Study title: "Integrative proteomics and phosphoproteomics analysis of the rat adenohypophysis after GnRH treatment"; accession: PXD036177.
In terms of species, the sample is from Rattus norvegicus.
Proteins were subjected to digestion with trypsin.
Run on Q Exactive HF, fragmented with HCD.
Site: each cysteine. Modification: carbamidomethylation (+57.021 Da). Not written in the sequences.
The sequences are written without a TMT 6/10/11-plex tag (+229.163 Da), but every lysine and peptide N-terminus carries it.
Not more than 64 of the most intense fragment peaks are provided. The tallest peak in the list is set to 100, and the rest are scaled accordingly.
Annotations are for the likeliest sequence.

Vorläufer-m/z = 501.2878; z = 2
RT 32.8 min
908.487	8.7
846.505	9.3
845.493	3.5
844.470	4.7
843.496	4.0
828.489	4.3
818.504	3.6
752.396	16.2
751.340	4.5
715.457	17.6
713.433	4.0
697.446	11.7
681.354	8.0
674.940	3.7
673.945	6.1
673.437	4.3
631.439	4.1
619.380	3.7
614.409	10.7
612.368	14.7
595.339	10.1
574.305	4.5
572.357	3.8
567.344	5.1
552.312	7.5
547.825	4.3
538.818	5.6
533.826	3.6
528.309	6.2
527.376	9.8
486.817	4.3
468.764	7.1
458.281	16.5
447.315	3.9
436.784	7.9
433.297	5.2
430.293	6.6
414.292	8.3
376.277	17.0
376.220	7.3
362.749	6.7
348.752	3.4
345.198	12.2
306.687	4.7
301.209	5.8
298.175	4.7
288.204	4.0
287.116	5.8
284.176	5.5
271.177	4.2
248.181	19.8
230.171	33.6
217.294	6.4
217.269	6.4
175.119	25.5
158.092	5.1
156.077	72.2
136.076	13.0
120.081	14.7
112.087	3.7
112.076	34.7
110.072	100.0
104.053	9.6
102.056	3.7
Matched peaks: 110.072 immonium H | 156.077 y1 | 230.171 tag ion | 715.457 b5 | 697.446 b5-H2O | 614.409 b4 | 527.376 b3 | 104.053 immonium M | 846.505 b6 | 414.292 b2 | 287.116 y2 | 301.209 b1 | 828.489 b6-H2O | 818.504 a6
Ranking: {"ALLSTMH": "confident"}
Mods: only the fixed ones; Elemental formula: C41[13C]4H77N10[15N]O12S; Calculated monoisotopic mass: 1000.5578 Da; Precursor mass error: +3.2 ppm; Explained intensity: 43%; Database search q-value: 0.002; Protein: Auxilin (Dnajc6, A0A8I6AMT9); Protein positions: 890-896; Measured neutral mass: 1000.561 Da